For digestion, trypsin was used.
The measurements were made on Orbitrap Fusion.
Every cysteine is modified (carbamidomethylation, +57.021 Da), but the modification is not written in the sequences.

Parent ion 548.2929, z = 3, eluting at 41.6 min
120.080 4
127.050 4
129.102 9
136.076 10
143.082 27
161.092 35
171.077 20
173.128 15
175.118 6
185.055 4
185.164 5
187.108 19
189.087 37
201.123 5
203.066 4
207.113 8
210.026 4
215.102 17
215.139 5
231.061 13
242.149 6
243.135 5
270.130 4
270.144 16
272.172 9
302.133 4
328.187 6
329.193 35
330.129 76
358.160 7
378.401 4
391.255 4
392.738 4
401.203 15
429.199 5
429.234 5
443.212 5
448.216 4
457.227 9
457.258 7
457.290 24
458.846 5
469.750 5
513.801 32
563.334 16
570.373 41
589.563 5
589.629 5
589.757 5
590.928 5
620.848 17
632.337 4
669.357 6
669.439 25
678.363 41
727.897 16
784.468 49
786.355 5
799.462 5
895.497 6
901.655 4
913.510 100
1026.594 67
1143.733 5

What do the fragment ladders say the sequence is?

From precursor m/z 548.2929 and charge 3+, the neutral mass comes to 1641.857 Da.

y ions, from the C-terminus, starting at water plus a proton (19.018):
y1 175.118: +156.100 = R
y2 272.172: +97.054 = P
y3 329.193: +57.021 = G
y4 457.290: +128.097 = K
y5 570.373: +113.083 = L/I
y6 669.439: +99.066 = V
y7 784.468: +115.029 = D
y8 913.510: +129.042 = E
y9 1026.594: +113.084 = L/I
Gap from the last y ion to MH+: 616.27 = a gap, not read here

Partial sequence: [616.27]LEDVLKGPR. Leu and Ile weigh the same, so both are written L.

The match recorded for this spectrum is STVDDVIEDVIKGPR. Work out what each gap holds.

616.27 Da is STVDDV, whose residues add up to 616.270.
The whole peptide comes to 1641.857 Da, against 1641.857 measured.

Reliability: confident, 99%
Fragment ions: 175.118: y1; 272.172: y2; 329.193: y3; 457.290: y4; 570.373: y5; 669.439: y6; 784.468: y7; 392.738: y7²⁺; 913.510: y8; 457.258: y8²⁺; 1026.594: y9; 513.801: y9²⁺; 563.334: y10²⁺; 620.848: y11²⁺; 678.363: y12²⁺; 727.897: y13²⁺; 189.087: b2; 895.497: y8-H2O; 669.357: y12-H2O²⁺; 171.077: b2-H2O; 270.144: b3-H2O; 161.092: a2; 173.128: internal-TV-CO; 187.108: internal-VD-CO; 201.123: internal-TV; 203.066: internal-DD-CO; 215.102: internal-VD; 215.139: internal-IE-CO; 231.061: internal-DD; 243.135: internal-IE; 328.187: internal-DVI; 330.129: internal-VDD; 358.160: internal-IED; 429.199: internal-VDDV; 443.212: internal-DDVI; 457.227: internal-DVIE